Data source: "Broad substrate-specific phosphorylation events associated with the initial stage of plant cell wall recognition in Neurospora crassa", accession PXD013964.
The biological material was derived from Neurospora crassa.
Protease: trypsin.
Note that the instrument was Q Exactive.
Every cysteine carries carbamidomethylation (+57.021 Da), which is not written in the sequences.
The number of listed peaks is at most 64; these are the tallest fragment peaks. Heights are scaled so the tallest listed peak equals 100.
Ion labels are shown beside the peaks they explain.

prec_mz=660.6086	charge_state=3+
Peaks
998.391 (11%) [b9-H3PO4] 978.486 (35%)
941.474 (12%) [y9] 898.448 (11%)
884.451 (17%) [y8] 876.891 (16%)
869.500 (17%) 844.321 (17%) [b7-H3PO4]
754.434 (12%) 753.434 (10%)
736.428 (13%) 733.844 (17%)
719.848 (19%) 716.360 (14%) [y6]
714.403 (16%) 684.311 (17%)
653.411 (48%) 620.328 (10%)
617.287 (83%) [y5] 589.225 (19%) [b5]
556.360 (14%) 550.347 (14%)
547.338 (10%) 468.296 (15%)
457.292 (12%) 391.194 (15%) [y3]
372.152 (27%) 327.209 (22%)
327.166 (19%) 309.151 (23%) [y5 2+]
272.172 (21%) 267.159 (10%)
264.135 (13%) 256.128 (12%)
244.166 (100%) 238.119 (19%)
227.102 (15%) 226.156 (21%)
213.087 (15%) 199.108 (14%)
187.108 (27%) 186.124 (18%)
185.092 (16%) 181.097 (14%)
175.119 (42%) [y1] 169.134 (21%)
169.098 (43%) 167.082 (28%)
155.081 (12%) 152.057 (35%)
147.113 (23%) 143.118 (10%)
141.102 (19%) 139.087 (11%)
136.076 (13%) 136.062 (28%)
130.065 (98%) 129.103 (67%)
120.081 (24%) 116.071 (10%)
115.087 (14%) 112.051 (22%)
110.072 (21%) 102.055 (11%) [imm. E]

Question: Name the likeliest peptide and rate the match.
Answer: SDRDDWS[+79.9663]PGPAVPESER, probability 98%

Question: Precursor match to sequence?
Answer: The calculated m/z equals 660.6092; accordingly, the error equals -0.9 ppm.